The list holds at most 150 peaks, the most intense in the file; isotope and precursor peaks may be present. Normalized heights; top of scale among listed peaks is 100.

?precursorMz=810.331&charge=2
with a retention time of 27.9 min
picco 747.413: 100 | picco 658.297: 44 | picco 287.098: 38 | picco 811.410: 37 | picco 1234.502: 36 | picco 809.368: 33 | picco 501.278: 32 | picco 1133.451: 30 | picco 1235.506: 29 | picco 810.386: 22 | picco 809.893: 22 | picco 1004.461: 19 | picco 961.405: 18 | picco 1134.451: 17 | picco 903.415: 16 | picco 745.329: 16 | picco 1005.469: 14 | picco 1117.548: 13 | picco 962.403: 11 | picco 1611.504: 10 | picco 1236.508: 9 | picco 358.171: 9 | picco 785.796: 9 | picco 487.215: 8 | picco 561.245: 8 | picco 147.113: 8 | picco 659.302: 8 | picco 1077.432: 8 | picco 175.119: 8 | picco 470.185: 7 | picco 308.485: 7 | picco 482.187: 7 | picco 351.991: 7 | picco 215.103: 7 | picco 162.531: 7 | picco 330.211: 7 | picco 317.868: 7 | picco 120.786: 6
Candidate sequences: {"DGNVTGDSESPGPECR": 0.99}
Theoretical neutral mass: 1618.6529 Da; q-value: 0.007; Species: Sparus aurata; Neutral mass: 1618.647 Da; Residues the ladder does not order: D1-N3, G6-D7, S8-E9, G12-C15
Annotated peaks: 175.119 -> y(1)+ | 561.245 -> y(5)+ | 658.297 -> y(6)+ | 745.329 -> y(7)+ | 961.405 -> y(9)+ | 1133.451 -> y(11)+ | 1234.502 -> y(12)+ | 287.098 -> b(3)+ | 487.215 -> b(5)+ | 470.185 -> b(5)-NH3+ | 659.302 -> y(6)+ 13C | 962.403 -> y(9)+ 13C | 1134.451 -> y(11)+ 13C | 1235.506 -> y(12)+ 13C | 1236.508 -> y(12)+ 13C2

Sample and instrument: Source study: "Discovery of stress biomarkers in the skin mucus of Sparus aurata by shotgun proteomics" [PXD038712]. Source organism: Sparus aurata. Conditions of this sample: material: skin mucus; treatment: hypoxia. Proteins were digested with trypsin. The peptides were measured on Q Exactive.